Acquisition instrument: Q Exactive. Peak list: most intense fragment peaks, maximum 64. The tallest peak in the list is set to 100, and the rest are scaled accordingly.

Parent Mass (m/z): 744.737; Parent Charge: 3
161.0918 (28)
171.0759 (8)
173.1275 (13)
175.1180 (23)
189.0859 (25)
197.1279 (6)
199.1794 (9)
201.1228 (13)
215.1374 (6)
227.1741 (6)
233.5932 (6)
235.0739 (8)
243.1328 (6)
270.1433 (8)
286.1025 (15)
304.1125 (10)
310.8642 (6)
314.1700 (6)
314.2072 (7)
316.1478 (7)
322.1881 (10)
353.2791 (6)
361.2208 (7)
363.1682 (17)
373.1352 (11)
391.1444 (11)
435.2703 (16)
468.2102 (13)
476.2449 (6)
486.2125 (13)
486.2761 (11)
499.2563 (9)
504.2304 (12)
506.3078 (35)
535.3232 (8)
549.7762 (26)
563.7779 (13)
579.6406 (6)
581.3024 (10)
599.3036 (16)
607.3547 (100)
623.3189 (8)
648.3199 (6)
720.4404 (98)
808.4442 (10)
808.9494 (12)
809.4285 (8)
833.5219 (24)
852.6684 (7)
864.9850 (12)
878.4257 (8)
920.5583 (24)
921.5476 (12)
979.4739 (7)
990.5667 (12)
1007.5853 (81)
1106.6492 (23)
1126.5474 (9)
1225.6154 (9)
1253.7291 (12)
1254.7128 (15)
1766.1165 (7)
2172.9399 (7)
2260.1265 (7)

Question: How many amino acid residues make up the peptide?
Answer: The peptide is 20 residues long.

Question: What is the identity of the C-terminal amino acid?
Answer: R = arginine.

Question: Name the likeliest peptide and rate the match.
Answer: TSDSLLSM[Oxidation]KFVSSLLTALFR
Est. probability: 99%

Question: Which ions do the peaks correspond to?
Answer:
mz,ion
175.1180,y1 +R
322.1881,y2 +F
435.2703,y3 +L
506.3078,y4 +A
607.3547,y5 +T
720.4404,y6 +L
833.5219,y7 +L
920.5583,y8 +S
1007.5853,y9 +S
1106.6492,y10 +V
1253.7291,y11 +F
808.4442,y14²⁺ +SM[Oxidation]K
864.9850,y15²⁺ +L
189.0859,b2 +TS
304.1125,b3 +D
391.1444,b4 +S
504.2304,b5 +L
979.4739,b9
1126.5474,b10 +F
563.7779,b10²⁺
1225.6154,b11 +V
990.5667,y9-NH3
171.0759,b2-H2O
286.1025,b3-H2O
373.1352,b4-H2O
486.2125,b5-H2O
599.3036,b6-H2O
648.3199,b12-NH3²⁺
161.0918,a2
173.1275,internal-SL-CO
197.1279,internal-LT-H2O
199.1794,internal-LL-CO
201.1228,internal-SL
215.1374,internal-LT
227.1741,internal-LL
235.0739,internal-SM[Oxidation]
314.2072,internal-SLL
316.1478,internal-DSL
363.1682,internal-SM[Oxidation]K
476.2449,internal-LSM[Oxidation]K
808.9494,y14²⁺ M+1
921.5476,y8 M+1
1254.7128,y11 M+1

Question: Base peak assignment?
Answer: Identity of m/z 607.3547: y5 - the last 5 residues (TALFR), charge 1+.

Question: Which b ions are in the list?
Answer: b2, b3, b4, b5, b9, b10 and b11.